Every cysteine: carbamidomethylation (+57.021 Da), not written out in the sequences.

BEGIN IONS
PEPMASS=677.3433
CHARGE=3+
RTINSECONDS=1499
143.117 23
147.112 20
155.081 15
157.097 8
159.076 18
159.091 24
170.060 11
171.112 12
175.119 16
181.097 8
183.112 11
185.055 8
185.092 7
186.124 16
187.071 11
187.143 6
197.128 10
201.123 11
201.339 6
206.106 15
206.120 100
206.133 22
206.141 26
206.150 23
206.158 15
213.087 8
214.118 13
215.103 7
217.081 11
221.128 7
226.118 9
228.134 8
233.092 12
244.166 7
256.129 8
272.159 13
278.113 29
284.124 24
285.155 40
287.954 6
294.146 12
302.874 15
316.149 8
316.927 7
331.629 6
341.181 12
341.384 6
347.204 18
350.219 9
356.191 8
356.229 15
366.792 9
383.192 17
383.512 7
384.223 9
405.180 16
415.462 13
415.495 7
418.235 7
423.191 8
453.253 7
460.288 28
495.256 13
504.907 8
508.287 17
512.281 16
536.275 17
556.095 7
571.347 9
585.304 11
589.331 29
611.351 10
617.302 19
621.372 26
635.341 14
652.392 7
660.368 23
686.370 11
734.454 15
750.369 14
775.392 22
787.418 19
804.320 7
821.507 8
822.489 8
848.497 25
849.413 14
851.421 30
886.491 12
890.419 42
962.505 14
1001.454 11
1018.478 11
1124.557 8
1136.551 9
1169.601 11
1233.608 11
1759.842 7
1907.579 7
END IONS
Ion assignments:
ion	m/z
a2+	143.12
y1+	147.11
b2+	171.11
int GVG	214.12
int VAG	228.13
int GEP	284.12
b3+	285.16
y2+	294.15
int VTD	316.15
a4+	356.23
int VGEP	383.19
b4+	384.22
y3-H2O+	405.18
y3+	423.19
b6-NH3+	495.26
b6+	512.28
y4+	536.28
y5-CH4SO+	571.35
y11-CH4SO++	585.30
b7+	611.35
y11++	617.30
y5+	635.34
y6-CH4SO+	686.37
y6+	750.37
y7-CH4SO+	787.42
y7+	851.42
y8-CH4SO+	886.49
y10+	1136.55
y11-CH4SO+	1169.60
y11+	1233.61
Putative peptide: AVNVAGVGEPGEVTDVIEM[+15.9949]K
Certainty: confident
Other possibilities: none
PTMs: oxidation on M19
Calculated monoisotopic mass: 2029.0038 Da
Matched intensity: 32%
Protein's organism: Mus musculus
Observed mass: 2029.008 Da
Order not fixed by the main ion series: A1-V2, A5-G6, G8-E9, G11-V13

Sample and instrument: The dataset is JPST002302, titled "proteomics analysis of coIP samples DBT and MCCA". Source organism: Mus musculus. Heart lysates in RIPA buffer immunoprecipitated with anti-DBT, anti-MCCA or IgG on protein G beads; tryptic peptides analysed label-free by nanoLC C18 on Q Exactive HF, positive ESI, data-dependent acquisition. Sample details: genotype: wild type; treatment: anti-DBT antibody pull-down. The digesting enzyme was trypsin. For these spectra the fragmentation method was HCD.